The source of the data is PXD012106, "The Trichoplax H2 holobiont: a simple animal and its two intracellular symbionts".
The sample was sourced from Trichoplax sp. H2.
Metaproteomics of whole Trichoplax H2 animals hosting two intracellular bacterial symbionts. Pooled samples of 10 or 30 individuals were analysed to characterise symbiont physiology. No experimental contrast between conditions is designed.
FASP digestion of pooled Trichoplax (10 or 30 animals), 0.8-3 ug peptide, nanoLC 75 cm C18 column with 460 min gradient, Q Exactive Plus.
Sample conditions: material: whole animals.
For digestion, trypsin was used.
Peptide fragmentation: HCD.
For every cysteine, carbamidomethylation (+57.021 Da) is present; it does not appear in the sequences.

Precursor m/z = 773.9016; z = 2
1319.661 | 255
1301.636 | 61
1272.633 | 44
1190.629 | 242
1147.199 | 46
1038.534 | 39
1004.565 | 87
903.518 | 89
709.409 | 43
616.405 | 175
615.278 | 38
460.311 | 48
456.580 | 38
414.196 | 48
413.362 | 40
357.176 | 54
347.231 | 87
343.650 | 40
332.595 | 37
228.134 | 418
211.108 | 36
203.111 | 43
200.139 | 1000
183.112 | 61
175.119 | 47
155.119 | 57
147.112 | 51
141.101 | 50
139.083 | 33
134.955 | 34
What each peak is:
200.139  a2
228.134  b2
1319.661  y13
1190.629  y12
616.405  y6
903.518  y9
347.231  y3
1004.565  y10
1301.636  b13
357.176  b3
147.112  y1
460.311  y4
414.196  b4
211.108  b2-NH3
Assignment: NIEGETATDGVLTVK
Certainty: confident, 99%
Formula: C65H111N17O26 | Precursor error: +0.0 ppm | Residues the ladder does not order: N1-I2, A7-D9, G10-V11